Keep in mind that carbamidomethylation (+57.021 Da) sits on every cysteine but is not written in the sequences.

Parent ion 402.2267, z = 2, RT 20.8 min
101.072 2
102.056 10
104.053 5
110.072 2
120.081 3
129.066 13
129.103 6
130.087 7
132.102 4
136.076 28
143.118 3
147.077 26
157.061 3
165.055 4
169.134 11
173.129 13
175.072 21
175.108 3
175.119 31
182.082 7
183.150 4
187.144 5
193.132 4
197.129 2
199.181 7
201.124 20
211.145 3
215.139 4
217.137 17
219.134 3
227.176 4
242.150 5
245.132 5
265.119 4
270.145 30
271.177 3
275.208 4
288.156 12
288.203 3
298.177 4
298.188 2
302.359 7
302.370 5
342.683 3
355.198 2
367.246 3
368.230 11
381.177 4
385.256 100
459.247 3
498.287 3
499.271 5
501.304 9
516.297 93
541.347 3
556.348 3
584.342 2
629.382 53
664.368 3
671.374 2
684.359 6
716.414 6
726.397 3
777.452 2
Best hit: SSIMPIR - firm
PTMs: none
Elemental formula: C34H62N10O10S
Calculated monoisotopic mass: 802.4371 Da
Mass error: +2.2 ppm
Explained intensity: 69%
Neutral mass: 802.439 Da
Peptide ends: one end was not made by the enzyme
Assigned peaks: immonium M at 104.053; a2 at 147.077; b2-H2O at 157.061; int SI-CO at 173.129; b2 at 175.072; y1 at 175.119; int PI-CO at 183.150; int SI at 201.124; int PI at 211.145; int IM-CO at 217.137; int IM at 245.132; b3-H2O at 270.145; y2-NH3 at 271.177; b3 at 288.156; y2 at 288.203; y3-H2O at 367.246; y3-NH3 at 368.230; y3 at 385.256; y4-H2O at 498.287; y4-NH3 at 499.271; y4 at 516.297; y5 at 629.382; y6 at 716.414

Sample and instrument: Material from Legionella pneumophila was analysed. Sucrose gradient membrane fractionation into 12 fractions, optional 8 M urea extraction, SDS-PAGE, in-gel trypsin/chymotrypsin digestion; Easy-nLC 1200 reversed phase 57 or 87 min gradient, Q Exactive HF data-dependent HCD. Cleavage enzyme: trypsin. Fragmentation was carried out by HCD.